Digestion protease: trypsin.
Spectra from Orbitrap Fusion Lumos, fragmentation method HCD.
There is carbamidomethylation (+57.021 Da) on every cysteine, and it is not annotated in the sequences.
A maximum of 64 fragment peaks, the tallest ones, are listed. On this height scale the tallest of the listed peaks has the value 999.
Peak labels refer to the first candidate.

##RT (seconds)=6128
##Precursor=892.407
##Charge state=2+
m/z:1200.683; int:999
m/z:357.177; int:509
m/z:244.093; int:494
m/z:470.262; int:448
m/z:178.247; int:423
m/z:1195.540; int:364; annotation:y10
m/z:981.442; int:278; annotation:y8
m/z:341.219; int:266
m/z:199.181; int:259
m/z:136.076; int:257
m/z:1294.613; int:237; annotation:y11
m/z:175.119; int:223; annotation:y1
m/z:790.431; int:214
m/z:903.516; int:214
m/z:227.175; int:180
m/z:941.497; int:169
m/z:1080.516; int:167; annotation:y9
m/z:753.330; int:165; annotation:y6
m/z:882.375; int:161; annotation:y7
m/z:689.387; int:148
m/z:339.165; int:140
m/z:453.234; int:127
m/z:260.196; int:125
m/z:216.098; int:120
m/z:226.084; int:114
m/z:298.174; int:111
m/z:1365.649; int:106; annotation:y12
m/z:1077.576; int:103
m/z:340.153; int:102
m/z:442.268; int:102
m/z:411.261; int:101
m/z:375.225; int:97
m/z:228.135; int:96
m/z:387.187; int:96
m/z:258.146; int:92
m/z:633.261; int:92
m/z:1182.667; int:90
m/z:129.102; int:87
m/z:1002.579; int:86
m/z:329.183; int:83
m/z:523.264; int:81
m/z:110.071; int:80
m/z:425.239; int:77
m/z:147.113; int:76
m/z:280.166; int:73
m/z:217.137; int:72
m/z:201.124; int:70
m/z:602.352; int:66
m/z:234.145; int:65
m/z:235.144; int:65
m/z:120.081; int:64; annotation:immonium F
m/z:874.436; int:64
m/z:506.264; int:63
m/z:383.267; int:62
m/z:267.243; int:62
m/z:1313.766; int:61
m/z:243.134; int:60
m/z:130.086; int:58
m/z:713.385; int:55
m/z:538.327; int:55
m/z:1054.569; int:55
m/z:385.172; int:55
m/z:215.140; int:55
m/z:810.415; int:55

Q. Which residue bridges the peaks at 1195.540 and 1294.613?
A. The residue matching the gap of 99.073 is valine (V), residue mass 99.068.

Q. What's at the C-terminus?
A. It is arginine (R).

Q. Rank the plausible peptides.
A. GMETAVDVVEGMQFDR, 99%
Apparently also in the isolation window: LINELPTVITSNLDLK (2+, m/z 892.01): y1 147.113, b2 227.175, y2 260.196, b3 341.219, y3 375.225, b4 470.262, y5 602.352, y6 689.387, y7 790.431, y8 903.516, y9 1002.579, y11 1200.683, y12 1313.766